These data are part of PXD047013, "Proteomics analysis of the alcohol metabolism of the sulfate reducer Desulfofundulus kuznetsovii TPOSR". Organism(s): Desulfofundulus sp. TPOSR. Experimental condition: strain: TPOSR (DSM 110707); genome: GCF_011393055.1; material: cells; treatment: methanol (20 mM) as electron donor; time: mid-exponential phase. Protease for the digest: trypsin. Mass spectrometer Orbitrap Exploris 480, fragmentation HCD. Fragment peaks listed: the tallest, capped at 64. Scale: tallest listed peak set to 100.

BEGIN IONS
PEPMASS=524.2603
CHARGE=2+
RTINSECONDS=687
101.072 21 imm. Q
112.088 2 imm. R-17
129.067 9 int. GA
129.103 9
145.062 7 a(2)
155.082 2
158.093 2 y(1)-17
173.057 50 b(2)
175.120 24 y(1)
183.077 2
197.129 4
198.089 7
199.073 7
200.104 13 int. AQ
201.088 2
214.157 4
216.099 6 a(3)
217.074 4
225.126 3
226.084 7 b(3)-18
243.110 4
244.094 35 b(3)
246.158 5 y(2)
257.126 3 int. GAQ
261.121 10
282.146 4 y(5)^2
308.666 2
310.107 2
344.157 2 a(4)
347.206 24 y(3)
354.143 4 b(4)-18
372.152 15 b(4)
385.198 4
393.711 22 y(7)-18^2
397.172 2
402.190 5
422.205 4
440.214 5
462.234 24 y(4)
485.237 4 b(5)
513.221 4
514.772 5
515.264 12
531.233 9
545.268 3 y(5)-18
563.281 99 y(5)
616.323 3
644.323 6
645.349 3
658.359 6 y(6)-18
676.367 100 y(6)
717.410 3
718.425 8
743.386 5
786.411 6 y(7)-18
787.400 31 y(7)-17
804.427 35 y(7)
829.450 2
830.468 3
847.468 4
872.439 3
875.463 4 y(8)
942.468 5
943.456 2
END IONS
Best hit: N(+0.98)GAQLTDTAR
Est. probability: 99%
Runners-up: none
Mods: deamidation on N1
Calculated mass: 1046.4993 Da
Precursor mass error: +6.5 ppm
Matched intensity: 78%
Protein match: Small ribosomal subunit protein bS16 (rpsP, A0A1M6KU97)
Protein positions: 62-71
Neutral mass: 1046.506 Da
Order not fixed by the main ion series: N1-G2